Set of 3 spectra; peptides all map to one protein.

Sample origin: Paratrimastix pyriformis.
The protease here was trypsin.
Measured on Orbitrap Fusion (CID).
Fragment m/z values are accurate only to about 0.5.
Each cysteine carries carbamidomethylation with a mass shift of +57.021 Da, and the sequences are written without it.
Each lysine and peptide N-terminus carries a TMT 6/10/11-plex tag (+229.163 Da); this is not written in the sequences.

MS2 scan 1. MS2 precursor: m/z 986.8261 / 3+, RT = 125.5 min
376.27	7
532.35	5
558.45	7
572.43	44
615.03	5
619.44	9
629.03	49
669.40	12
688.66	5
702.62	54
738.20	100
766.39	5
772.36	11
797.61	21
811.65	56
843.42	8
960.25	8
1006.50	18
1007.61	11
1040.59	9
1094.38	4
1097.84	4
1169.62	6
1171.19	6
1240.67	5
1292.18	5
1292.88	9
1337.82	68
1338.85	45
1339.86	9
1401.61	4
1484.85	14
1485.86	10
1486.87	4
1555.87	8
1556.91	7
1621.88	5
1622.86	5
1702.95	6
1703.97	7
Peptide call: AGGNQDAYHLFAFPAECNFSGVK - 99%
Peak identities:
376.27: y1
532.35: y3
572.43: b9^2+
619.44: y4
629.03: b10^2+
669.40: y10^2+
702.62: b11^2+
738.20: b12^2+
766.39: y5
772.36: b6
811.65: b13^2+
843.42: b7
960.25: b16^2+
1006.50: b8
1007.61: b8 isotope
1040.59: y7
1094.38: y17^2+
1169.62: y8
1240.67: y9
1337.82: y10
1338.85: y10 isotope
1484.85: y11
1485.86: y11 isotope
1555.87: y12
1556.91: y12 isotope
1621.88: b13
1622.86: b13 isotope
1702.95: y13
1703.97: y13 isotope

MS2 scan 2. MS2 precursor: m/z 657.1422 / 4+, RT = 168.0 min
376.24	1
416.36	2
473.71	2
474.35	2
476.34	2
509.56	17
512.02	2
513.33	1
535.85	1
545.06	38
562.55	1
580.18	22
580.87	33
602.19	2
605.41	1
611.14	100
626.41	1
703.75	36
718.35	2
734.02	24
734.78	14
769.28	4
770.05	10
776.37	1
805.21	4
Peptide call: YLVLLDAAAFVPTAPLDLHK - 99%
Peak identities:
416.36: b5^2+
476.34: y6^2+
509.56: b7^2+
545.06: b8^2+
605.41: b3
611.14: y9^2+
703.75: b11^2+
734.02: y11^2+
805.21: y13^2+

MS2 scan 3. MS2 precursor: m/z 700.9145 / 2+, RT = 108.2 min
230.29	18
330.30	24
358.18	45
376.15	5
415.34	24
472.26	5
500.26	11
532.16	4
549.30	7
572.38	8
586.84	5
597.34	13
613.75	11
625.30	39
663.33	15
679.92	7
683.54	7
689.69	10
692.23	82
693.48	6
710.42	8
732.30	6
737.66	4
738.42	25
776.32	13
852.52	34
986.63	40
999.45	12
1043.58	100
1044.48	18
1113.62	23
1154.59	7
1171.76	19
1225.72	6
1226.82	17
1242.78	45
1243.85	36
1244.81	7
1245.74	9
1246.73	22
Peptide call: QGPILNFNLR - 99%
Peak identities:
330.30: a1
358.18: b1
415.34: b2
532.16: y4-17
549.30: y4
597.34: a4
625.30: b4
663.33: y5
692.23: p-18^2+
710.42: a5
738.42: b5
776.32: y6
852.52: b6
986.63: y8
999.45: b7
1043.58: y9
1044.48: y9 isotope
1113.62: b8
1226.82: b9

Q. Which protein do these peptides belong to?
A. Molybdenum cofactor sulfurase (PAPYR_1951, A0ABQ8USH1).

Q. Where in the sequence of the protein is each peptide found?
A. AGGNQDAYHLFAFPAECNFSGVK (234-256), YLVLLDAAAFVPTAPLDLHK (330-349), QGPILNFNLR (481-490).

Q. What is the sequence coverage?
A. They account for 53 of the protein's 598 residues (9%).